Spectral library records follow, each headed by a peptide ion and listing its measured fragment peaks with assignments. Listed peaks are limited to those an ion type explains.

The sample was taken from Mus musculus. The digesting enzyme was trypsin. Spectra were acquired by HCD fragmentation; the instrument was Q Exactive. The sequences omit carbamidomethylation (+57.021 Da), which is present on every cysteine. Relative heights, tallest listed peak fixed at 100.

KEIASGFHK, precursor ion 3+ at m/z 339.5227
* 74.0609: 4 <y1^2+>
* 84.0452: 12 <immonium E-H2O>
* 84.0816: 100 <immonium K-NH3>
* 86.0972: 56 <immonium L/I>
* 102.0557: 4 <immonium E>
* 110.0721: 39 <immonium H>
* 120.0813: 15 <immonium F>
* 129.1026: 73 <y1-H2O>
* 130.0869: 11 <y1-NH3>
* 147.1132: 13 <y1>
* 240.1343: 5 <b2-H2O>
* 241.1182: 4 <b2-NH3>
* 258.1426: 3 <b2>
* 284.1715: 6 <y2>
* 288.1526: 4 <y5^2+>
* 353.2177: 3 <b3-H2O>
* 371.2287: 4 <b3>
* 442.2747: 4 <b4>
* 488.2649: 4 <y4>
* 575.2950: 12 <y5>
Assignment confidence: confident